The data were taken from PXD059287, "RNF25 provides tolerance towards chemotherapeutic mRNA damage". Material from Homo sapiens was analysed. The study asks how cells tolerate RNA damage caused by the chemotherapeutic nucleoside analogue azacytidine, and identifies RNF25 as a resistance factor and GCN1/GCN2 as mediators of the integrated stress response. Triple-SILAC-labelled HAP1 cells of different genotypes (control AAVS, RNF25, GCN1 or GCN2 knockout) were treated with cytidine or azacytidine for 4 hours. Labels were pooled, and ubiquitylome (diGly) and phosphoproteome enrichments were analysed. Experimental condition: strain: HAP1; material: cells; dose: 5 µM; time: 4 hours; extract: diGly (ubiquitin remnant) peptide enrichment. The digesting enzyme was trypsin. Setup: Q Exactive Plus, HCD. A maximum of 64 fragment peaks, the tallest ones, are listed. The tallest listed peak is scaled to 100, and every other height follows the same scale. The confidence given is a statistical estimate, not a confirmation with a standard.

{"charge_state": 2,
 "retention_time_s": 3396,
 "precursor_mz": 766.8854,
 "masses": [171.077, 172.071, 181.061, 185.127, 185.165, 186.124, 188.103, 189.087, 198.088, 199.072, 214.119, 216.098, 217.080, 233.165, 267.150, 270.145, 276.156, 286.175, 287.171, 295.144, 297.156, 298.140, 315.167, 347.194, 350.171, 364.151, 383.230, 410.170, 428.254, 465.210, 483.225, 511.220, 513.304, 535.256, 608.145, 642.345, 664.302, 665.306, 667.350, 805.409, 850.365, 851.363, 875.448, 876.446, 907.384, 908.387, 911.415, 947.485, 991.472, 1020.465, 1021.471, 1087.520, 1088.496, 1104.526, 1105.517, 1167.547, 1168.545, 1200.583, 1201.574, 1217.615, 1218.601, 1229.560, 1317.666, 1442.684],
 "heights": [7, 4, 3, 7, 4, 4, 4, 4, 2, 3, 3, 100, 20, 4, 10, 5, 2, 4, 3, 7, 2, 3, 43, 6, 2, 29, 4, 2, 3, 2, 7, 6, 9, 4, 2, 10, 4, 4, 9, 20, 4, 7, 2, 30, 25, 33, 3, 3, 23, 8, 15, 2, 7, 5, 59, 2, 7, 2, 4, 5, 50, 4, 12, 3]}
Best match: TNVLNDAYENLTR(+10), probability 0.99
Mods: a heavy SILAC label on R13 | Error: +3.7 ppm | Intensity explained: 65% | Cleavages seen: 10 of 12 | Protein match: Nesprin-2 (SYNE2, Q8WXH0) | Residues: 3248-3260 | Organism: Homo sapiens
Identified fragments: {"216.10": "b2", "1105.52": "y9", "1218.60": "y10", "315.17": "b3", "876.45": "y7", "364.15": "internal-AYE", "991.47": "y8", "805.41": "y6", "1317.67": "y11", "642.35": "y5", "513.30": "y4", "1020.47": "b9", "185.13": "y1", "1088.50": "y9-NH3", "286.18": "y2", "1201.57": "y10-NH3", "188.10": "a2", "186.12": "internal-NV-CO", "298.14": "b3-NH3", "199.07": "b2-NH3", "214.12": "internal-NV", "428.25": "b4", "287.17": "a3", "297.16": "b3-H2O", "1200.58": "y10-H2O", "198.09": "b2-H2O"}